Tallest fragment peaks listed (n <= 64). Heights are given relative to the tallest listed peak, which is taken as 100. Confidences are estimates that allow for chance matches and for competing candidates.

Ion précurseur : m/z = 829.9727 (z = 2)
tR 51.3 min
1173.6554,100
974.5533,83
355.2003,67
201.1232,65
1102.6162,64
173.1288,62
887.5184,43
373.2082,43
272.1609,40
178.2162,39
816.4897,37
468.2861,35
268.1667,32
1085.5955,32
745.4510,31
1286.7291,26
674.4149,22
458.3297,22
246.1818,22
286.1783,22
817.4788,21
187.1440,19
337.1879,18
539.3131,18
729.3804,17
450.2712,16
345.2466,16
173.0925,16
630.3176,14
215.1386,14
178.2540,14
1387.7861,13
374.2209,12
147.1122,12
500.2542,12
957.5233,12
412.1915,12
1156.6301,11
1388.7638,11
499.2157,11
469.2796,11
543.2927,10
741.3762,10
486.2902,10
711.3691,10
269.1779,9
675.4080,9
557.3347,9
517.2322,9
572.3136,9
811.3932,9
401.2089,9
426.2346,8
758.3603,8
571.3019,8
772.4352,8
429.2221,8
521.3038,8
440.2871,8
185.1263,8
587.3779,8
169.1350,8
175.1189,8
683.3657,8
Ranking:
1. SLATLAQSAAASELVVK - 0.99
Precursor mass error: +3.5 ppm
Cleavages seen: 15 of 16
Order not fixed by the main ion series: S1-L2
Ions assigned: {"1173.66": "y12", "974.55": "y10", "355.20": "b4-H2O", "201.12": "b2", "1102.62": "y11", "173.13": "a2", "887.52": "y9", "373.21": "b4", "272.16": "b3", "816.49": "y8", "468.29": "b5-H2O", "268.17": "internal LAT-H2O", "1085.60": "y11-NH3", "745.45": "y7", "1286.73": "y13", "674.41": "y6", "458.33": "y4", "246.18": "y2", "286.18": "internal LAT", "187.14": "internal TL-CO", "539.31": "b6-H2O", "345.25": "y3", "173.09": "internal AT", "215.14": "internal TL", "1387.79": "y14", "147.11": "y1", "957.52": "y10-NH3", "1156.63": "y12-NH3", "543.29": "y11-NH3^2", "486.29": "b5", "557.33": "b6", "772.44": "b8", "587.38": "y5"}

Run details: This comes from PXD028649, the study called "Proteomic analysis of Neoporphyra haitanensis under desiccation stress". Sample origin: Pyropia haitanensis. The study asks how the intertidal red alga Neoporphyra haitanensis responds at the protein level to desiccation and rehydration cycling. Thalli were air-dried to set relative water contents and then rehydrated. These runs compare fully hydrated thalli with thalli dried to 5% relative water content, using label-free proteomics. Conditions of this sample: material: thalli; treatment: hydrated (control). Proteins were proteolysed with trypsin. MS/MS on Orbitrap Fusion Lumos, fragmentation by HCD.